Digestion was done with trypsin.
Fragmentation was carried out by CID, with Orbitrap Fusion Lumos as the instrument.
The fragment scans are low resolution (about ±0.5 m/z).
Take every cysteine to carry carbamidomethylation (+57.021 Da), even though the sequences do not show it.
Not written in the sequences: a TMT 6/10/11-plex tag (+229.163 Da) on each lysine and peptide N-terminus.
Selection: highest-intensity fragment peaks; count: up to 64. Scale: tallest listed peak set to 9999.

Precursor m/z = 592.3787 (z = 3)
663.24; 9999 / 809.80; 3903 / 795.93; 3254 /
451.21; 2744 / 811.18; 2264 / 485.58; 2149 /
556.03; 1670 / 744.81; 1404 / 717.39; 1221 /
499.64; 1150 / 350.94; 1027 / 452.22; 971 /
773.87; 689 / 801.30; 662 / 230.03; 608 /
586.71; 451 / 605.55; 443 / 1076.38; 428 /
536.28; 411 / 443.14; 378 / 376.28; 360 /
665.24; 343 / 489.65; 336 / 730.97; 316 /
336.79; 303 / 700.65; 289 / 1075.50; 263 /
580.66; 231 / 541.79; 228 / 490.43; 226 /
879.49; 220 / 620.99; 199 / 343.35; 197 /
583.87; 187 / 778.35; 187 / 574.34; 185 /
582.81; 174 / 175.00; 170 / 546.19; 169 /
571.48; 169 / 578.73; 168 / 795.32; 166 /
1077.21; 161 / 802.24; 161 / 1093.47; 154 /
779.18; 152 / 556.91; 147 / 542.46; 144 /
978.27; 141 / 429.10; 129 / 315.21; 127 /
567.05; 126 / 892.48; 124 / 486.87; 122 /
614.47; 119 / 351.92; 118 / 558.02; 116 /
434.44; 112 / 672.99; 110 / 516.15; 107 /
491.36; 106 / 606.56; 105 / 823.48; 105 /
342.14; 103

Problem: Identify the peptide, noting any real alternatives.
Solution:
1. IKPSLIVDYLR (99%)

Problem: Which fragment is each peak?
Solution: 451.21 = y3, 665.24 = y5, 489.65 = y8++, 1075.50 = y9, 717.39 = y10++, 700.65 = b2, 350.94 = b2++, 443.14 = b4++, 499.64 = b5++, 556.03 = b6++, 605.55 = b7++, 663.24 = b8++, 744.81 = b9++, 801.30 = b10++, 586.71 = prec-H2O+++, 452.22 = y3 iso1